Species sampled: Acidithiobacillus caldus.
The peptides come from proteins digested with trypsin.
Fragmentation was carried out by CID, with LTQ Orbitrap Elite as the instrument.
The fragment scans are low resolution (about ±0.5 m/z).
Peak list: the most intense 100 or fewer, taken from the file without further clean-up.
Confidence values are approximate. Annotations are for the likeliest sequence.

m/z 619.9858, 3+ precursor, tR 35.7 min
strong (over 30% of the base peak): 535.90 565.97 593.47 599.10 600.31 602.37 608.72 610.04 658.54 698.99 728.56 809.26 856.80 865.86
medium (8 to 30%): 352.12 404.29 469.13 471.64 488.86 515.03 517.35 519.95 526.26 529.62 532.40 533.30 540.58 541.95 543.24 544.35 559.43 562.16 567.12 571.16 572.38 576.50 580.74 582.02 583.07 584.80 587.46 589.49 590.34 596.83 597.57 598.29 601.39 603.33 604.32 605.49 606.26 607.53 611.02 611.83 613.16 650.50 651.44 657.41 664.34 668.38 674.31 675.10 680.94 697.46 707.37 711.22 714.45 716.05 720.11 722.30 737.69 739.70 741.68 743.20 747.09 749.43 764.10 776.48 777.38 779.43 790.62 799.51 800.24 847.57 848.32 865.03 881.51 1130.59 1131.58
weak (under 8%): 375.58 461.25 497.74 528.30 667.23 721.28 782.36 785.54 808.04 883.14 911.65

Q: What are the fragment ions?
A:
461.25  y4+
590.34  y5+
776.48  y6+
488.86  y8++
517.35  y9++
1130.59  y10+
565.97  y10++
658.54  y12++
716.05  y13++
809.26  y15++
865.86  y16++
543.24  b5+
728.56  b7+
541.95  b11++
799.51  b15++
856.80  b16++
1131.58  y10+ M+1

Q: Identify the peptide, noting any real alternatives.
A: KLGEDGKPGAEWETVNK
Confidence in the match: confident, 99%

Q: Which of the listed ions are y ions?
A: y4, y5, y6, y8, y9, y10, y12, y13, y15 and y16.